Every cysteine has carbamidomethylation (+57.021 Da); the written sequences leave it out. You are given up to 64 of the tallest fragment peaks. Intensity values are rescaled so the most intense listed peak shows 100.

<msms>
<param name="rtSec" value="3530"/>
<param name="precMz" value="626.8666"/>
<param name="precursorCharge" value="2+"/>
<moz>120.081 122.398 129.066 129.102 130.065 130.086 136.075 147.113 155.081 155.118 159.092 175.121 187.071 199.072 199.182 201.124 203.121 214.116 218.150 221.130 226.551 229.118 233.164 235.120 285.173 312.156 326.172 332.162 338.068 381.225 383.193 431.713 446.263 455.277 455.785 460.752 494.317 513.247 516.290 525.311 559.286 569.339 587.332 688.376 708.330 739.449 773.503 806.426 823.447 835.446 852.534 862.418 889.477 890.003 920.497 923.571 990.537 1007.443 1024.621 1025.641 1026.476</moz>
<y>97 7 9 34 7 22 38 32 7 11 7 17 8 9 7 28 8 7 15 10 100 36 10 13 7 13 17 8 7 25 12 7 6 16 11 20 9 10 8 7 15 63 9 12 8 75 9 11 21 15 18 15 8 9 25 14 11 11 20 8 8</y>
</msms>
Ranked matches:
* VETALGLPVTPR	99%
Modified residues: none | Calculated monoisotopic mass: 1251.7187 Da | Precursor mass error: -0.0 ppm | Matched intensity: 27% | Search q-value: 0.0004 | Measured neutral mass: 1251.719 Da
Peak annotations: y1 at 175.121, a2 at 201.124, b2 at 229.118, b3-18 at 312.156, b4-18 at 383.193, y5 at 569.339, y7 at 739.449, y8 at 852.534, y9 at 923.571, y10 at 1024.621
Looks chimeric with: VMETNVNGSLFTAQAAAR (3+), giving y5 at 516.290, y6 at 587.332, y7 at 688.376, y8 at 835.446

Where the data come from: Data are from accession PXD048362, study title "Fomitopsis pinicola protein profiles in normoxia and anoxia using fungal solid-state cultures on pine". The sample comes from Fomitopsis pinicola. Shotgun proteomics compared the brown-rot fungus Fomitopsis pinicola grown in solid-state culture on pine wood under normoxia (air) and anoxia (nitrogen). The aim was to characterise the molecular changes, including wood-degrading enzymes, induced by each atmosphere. Enzyme used for proteolysis: trypsin. MS/MS acquired on Orbitrap Exploris 480.